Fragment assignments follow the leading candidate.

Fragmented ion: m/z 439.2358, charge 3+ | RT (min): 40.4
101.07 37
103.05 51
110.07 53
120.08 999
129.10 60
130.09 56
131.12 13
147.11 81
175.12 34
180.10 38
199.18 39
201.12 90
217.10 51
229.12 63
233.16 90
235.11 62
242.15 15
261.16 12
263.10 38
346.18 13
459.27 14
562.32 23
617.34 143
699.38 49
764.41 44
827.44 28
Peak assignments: 147.11 (y1+ +K) | 562.32 (y5+) | 699.38 (y6+ +H) | 827.44 (y7+ +Q) | 263.10 (b2+ +FD) | 617.34 (b5+ +LLQ) | 129.10 (y1-H2O+) | 130.09 (y1-NH3+) | 235.11 (a2+) | 201.12 (int TV) | 229.12 (int DL) | 242.15 (int LQ) | 101.07 (immonium Q) | 110.07 (immonium H) | 120.08 (immonium F)
Plausible peptides:
* FDLLQHTNTVK, 75%
* FDILQHTNTVK, 15%
Observed mass: 1314.686 Da

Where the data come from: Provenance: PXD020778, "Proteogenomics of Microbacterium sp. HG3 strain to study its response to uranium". This one is from Microbacterium sp. Sample conditions: strain: HG3. The protease used was trypsin. Run on Q Exactive HF.